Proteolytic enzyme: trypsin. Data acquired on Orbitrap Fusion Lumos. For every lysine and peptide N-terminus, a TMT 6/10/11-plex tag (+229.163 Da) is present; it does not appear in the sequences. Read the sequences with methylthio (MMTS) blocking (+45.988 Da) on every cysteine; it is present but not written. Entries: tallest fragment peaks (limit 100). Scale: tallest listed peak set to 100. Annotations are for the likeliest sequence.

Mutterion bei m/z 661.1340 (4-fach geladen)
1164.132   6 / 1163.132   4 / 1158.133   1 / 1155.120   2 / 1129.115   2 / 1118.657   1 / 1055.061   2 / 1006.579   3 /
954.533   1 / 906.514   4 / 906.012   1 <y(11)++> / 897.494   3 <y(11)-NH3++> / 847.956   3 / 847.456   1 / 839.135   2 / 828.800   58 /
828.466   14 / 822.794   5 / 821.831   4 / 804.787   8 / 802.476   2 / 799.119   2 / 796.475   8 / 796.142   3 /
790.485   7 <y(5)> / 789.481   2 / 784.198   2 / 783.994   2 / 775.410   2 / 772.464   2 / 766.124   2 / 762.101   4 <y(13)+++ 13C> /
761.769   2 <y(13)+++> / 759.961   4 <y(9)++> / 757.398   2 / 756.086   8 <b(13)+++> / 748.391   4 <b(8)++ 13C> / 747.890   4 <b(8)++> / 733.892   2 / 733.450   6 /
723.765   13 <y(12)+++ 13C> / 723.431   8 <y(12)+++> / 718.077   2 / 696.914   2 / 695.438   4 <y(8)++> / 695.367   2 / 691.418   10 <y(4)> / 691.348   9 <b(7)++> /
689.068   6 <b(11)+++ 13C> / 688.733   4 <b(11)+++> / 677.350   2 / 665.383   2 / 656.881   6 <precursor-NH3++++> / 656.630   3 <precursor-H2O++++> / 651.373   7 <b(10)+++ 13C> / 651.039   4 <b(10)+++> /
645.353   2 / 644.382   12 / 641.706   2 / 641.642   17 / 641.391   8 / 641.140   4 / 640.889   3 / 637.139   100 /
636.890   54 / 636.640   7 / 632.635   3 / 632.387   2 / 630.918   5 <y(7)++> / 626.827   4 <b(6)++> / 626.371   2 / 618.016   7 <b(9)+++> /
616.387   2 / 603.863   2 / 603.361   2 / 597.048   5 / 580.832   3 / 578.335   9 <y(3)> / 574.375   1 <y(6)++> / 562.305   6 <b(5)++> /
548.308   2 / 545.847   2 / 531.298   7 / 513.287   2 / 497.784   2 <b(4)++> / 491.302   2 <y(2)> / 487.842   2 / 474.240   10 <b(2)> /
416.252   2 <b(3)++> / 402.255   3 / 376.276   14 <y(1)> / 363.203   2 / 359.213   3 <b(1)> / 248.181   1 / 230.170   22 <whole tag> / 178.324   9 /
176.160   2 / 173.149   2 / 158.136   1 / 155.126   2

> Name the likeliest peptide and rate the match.
EDKYEEEIKVLSDK
Match probability: 0.99

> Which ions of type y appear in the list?
y1, y2, y3, y4, y5, y6, y7, y8, y9, y11, y12 and y13.